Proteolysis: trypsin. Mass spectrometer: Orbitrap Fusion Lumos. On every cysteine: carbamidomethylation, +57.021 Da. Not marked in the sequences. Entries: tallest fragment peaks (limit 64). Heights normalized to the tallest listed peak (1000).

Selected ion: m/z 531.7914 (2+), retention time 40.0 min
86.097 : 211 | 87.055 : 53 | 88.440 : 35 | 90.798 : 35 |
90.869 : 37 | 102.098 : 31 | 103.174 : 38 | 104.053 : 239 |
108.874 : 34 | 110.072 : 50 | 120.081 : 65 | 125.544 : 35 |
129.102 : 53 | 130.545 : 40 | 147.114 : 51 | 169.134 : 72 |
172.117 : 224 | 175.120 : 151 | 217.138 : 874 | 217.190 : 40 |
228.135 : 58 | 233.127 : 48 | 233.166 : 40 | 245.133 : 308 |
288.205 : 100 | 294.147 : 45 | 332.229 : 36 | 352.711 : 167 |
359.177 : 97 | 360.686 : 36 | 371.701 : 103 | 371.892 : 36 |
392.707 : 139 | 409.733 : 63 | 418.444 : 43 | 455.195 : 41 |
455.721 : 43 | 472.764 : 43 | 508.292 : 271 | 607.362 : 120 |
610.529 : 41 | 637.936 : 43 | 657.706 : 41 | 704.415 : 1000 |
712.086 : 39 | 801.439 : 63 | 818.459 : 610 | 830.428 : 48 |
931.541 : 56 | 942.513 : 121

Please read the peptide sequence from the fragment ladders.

Since the precursor at m/z 531.7914 has charge 2+, its neutral mass is 1061.568 Da.

y ladder, read from the C-terminal end, beginning with water plus a proton (19.018):
y1 175.120: +156.102 = R
y2 288.205: +113.085 = L/I
y4 508.292: +220.087 = perhaps G + Y (order unknown)
y5 607.362: +99.070 = V
y6 704.415: +97.053 = P
y7 818.459: +114.044 = N
y8 931.541: +113.082 = L/I
Last y -> MH+ (whole peptide): 131.03 = M

b ions: N-terminus first, starting mass one proton (1.007):
b2 245.133: +244.126 = perhaps F + P, or L/I + M (order unknown)
b3 359.177: +114.044 = N

Combined: MLNPV{220.087}LR. These steps give only the mass of each gap. Read L as L or I.

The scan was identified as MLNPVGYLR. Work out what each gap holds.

GY weighs 220.085, for the gap of 220.087.
The peptide's calculated mass is 1061.569 Da.

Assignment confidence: 99%
Ions assigned: 704.415 (y6), 217.138 (a2), 818.459 (y7), 245.133 (b2), 508.292 (y4), 104.053 (Imm-M), 86.097 (Imm-L/I), 352.711 (y6^2), 175.120 (y1), 607.362 (y5), 288.205 (y2), 359.177 (b3), 409.733 (y7^2), 228.135 (int LN), 931.541 (y8), 87.055 (Imm-N)